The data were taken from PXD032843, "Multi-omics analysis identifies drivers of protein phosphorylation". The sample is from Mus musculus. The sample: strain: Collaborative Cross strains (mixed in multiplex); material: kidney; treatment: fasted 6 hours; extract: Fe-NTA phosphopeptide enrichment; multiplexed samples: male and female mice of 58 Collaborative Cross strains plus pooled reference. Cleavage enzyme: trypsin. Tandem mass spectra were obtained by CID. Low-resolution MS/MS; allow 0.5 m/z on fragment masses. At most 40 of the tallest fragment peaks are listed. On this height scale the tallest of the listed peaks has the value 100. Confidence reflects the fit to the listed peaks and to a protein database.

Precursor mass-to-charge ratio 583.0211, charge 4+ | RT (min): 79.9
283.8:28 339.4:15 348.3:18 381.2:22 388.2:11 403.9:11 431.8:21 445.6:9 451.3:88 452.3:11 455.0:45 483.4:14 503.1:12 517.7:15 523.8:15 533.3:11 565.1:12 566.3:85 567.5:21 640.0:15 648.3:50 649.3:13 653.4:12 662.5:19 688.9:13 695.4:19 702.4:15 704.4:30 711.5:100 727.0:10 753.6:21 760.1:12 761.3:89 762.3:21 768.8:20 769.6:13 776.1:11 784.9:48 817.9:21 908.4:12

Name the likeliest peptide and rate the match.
{"(tmtpro)-DIDLFGS(ph)DEEEEDK(tmtpro)": 0.99}

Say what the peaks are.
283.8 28 y2++
339.4 15 unassigned
348.3 18 y3++
381.2 22 unassigned
388.2 11 unassigned
403.9 11 unassigned
431.8 21 unassigned
445.6 9 unassigned
451.3 88 y1
452.3 11 y1 isotope
455.0 45 b5++
483.4 14 unassigned
503.1 12 unassigned
517.7 15 b7-H3PO4++
523.8 15 unassigned
533.3 11 b2
565.1 12 unassigned
566.3 85 y2
567.5 21 y2 isotope
640.0 15 b9-H3PO4++
648.3 50 b3
649.3 13 b3 isotope
653.4 12 unassigned
662.5 19 y9-H3PO4++
688.9 13 b9++
695.4 19 y3
702.4 15 y9-H2O++
704.4 30 b10-H3PO4++
711.5 100 y9++
727.0 10 unassigned
753.6 21 b10++
760.1 12 unassigned
761.3 89 b4
762.3 21 b4 isotope
768.8 20 b11-H3PO4++
769.6 13 unassigned
776.1 11 unassigned
784.9 48 y10++
817.9 21 b11++
908.4 12 b5

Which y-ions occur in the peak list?
y1, y2, y3, y9 and y10.